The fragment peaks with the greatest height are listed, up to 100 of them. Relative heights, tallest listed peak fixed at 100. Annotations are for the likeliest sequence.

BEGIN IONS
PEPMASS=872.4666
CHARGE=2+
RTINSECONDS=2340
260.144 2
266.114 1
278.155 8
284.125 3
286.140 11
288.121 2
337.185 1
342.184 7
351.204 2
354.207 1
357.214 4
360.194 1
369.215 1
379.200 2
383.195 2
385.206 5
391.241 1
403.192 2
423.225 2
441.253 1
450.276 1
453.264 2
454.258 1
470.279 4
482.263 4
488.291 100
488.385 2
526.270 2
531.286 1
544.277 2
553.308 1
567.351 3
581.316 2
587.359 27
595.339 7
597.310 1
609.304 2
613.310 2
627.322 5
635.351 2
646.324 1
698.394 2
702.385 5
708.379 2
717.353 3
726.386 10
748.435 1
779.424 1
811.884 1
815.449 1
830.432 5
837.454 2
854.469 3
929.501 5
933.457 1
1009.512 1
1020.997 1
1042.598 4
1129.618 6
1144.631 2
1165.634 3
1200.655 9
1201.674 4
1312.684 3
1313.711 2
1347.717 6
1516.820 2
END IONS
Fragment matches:
* 1200.655 = y11
* 1129.618 = y10
* 1347.717 = y12
* 830.432 = y7
* 929.501 = y8
* 1042.598 = y9
* 284.125 = b3
* 717.353 = y6
* 526.270 = b5-H2O
* 379.200 = b4-H2O
* 544.277 = b5
* 266.114 = b3-H2O
* 646.324 = y5
* 597.310 = b6-H2O
* 531.286 = y4
* 779.424 = y14++
Peptide call: EGPLFASLVLADEINR
How sure: confident, 99%
Mods: none
Elemental formula: C78H126N20O25
Calculated monoisotopic mass: 1742.9203 Da
Share of listed intensity explained: 17%
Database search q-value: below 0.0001
Protein's organism: Myxococcus xanthus
Residues whose order the peaks leave open: E1-G2, E13-R16

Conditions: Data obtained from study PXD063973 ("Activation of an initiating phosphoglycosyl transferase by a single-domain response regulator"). Taxonomy: Myxococcus xanthus DK 1622. The sample: strain: DK1622 background; material: cells. Proteins were proteolysed with trypsin. For these measurements the instrument was Orbitrap Exploris 480 and fragmentation was done by HCD.